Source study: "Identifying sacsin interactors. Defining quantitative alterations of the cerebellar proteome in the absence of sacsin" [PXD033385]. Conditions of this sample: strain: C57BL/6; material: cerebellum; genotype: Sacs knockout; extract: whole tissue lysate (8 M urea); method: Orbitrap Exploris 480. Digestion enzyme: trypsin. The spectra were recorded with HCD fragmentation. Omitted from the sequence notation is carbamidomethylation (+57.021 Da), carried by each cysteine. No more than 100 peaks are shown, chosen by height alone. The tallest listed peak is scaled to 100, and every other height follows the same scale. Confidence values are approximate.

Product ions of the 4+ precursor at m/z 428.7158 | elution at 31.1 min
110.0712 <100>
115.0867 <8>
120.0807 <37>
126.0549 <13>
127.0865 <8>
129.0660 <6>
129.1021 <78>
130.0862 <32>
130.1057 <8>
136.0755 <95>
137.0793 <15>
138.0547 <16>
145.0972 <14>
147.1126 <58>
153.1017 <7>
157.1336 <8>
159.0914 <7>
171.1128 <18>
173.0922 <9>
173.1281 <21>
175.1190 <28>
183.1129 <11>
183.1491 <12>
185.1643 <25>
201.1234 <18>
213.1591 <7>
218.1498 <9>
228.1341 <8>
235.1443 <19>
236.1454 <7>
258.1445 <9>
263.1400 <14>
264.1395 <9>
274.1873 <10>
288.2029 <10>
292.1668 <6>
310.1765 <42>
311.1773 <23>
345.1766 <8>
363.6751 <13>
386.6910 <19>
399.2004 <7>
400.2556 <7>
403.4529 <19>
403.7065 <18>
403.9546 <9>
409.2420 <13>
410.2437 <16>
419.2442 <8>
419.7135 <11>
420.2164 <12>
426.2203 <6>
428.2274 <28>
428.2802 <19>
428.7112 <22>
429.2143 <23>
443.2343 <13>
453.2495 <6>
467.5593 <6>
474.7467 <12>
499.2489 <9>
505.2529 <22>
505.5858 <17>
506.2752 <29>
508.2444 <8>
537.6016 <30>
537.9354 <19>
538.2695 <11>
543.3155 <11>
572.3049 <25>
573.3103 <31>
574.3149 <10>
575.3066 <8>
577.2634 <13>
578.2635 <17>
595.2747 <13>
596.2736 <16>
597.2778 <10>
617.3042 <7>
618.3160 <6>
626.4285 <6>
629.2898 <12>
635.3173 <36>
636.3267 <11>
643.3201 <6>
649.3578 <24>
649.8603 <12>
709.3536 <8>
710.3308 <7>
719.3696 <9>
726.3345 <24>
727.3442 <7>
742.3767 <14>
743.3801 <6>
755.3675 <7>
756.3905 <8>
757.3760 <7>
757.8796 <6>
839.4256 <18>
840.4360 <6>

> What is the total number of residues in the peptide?
Residues: 14.

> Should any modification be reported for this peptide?
None to report.

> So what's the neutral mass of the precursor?
The expression (m/z − 1.00728) × 4 evaluates to 1710.834 Da.

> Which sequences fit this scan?
TPLERDDLHESMLR 99%

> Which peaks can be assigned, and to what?
110.0712 is Imm-H | 171.1128 is a2 | 175.1190 is y1 | 288.2029 is y2 | 386.6910 is y6^2+ | 403.4529 is y13^4+ | 403.7065 is y13^4+ isotope | 403.9546 is y13^4+ 2nd isotope | 419.2442 is y3 | 443.2343 is y7^2+ | 467.5593 is y11^3+ | 505.2529 is y12^3+ | 505.5858 is y12^3+ isotope | 506.2752 is y4 | 537.6016 is y13^3+ | 537.9354 is y13^3+ isotope | 538.2695 is y13^3+ 2nd isotope | 595.2747 is b10-17^2+ | 617.3042 is y5-18 | 635.3173 is y5 | 757.3760 is y12^2+ | 757.8796 is y12^2+ isotope